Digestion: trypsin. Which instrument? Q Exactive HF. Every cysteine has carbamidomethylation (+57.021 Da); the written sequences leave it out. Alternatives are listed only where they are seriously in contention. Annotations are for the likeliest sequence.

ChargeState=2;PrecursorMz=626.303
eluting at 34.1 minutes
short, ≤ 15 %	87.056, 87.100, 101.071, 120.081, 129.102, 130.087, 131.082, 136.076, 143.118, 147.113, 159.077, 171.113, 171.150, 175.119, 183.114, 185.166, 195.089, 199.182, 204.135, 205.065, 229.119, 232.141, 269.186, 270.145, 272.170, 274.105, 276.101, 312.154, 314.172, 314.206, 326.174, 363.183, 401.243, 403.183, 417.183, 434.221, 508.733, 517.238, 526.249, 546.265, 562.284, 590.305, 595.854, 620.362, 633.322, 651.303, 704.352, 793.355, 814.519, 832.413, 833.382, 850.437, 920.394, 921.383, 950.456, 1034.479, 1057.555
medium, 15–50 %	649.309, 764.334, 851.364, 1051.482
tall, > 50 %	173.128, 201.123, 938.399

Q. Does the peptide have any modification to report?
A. None to report.

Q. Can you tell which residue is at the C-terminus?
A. Arginine [R].

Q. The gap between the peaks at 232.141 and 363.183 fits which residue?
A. Taking the difference yields 131.042, in agreement with methionine (M), residue mass 131.040.

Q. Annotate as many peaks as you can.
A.
  175.119 y1
  232.141 y2
  363.183 y3
  434.221 y4
  562.284 y5
  649.309 y6
  764.334 y7
  851.364 y8
  938.399 y9
  1051.482 y10
  526.249 y10 2+
  201.123 b2
  314.206 b3
  401.243 b4
  417.183 y4-NH3
  920.394 y9-H2O
  921.383 y9-NH3
  517.238 y10-H2O 2+
  183.114 b2-H2O
  173.128 a2
  403.183 internal ISSD
  101.071 imm. Q

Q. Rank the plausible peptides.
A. SIISSDSQAMGR
Conf.: almost certain, 99%

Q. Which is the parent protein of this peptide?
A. Urease subunit alpha (ureC, P73061), residues 357 to 368.

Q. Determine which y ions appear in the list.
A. y1, y2, y3, y4, y5, y6, y7, y8, y9 and y10.

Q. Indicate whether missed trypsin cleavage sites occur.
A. Zero missed sites.

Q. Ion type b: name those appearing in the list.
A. b2, b3 and b4.